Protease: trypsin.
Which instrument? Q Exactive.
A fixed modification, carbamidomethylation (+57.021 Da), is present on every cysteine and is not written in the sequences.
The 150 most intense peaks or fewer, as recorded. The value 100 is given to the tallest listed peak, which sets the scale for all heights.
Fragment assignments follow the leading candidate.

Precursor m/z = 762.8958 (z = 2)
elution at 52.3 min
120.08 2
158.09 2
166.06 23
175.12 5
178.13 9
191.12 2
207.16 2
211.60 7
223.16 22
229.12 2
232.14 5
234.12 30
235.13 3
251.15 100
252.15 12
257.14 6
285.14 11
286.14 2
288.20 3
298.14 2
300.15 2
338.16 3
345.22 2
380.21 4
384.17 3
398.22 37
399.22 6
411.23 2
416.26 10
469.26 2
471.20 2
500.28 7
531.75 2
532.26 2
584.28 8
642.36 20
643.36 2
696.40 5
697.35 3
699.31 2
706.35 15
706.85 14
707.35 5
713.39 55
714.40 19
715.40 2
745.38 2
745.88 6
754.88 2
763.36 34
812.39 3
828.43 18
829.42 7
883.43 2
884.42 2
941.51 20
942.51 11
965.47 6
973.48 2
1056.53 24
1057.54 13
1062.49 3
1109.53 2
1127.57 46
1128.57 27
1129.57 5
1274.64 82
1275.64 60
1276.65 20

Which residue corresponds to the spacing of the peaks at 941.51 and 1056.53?
The difference is 115.02, which corresponds to aspartate (D), residue mass 115.03.

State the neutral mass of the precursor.
1523.777 Da, from (m/z − 1.00728) × 2.

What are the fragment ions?
120.08 [imm(F)], 158.09 [y1-NH3], 175.12 [y1], 223.16 [a2], 229.12 [int(DL)], 232.14 [y2], 251.15 [b2], 252.15 [b2 13C], 257.14 [int(HF-CO)], 285.14 [int(HF)], 286.14 [int(HF) 13C], 298.14 [int(APE)], 300.15 [int(ADL)], 345.22 [y3], 380.21 [b3-H2O], 398.22 [b3], 399.22 [b3 13C], 416.26 [y4], 469.26 [b4], 471.20 [int(HFAD)], 584.28 [b5], 642.36 [y6], 643.36 [y6 13C], 697.35 [y13-H2O^2+], 706.35 [y13^2+], 706.85 [y13^2+ 13C], 707.35 [y13^2+ 13C2], 713.39 [y7], 812.39 [b7], 828.43 [y8], 883.43 [b8], 941.51 [y9], 942.51 [y9 13C], 1056.53 [y10], 1057.54 [y10 13C], 1109.53 [b10], 1127.57 [y11], 1128.57 [y11 13C], 1129.57 [y11 13C2], 1274.64 [y12], 1275.64 [y12 13C], 1276.65 [y12 13C2]

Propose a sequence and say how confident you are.
LHFADLDAPEAIGR (99%)

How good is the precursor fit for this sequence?
The deviation from the calculated m/z of 762.8939 is +2.5 ppm.

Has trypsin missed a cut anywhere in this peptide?
Missed sites: 0.

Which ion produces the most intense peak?
Ion: b2. m/z: 251.15. Corresponds to the first 2 residues (LH), charge 1+.

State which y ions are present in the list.
y1, y2, y3, y4, y6, y7, y8, y9, y10, y11, y12 and y13.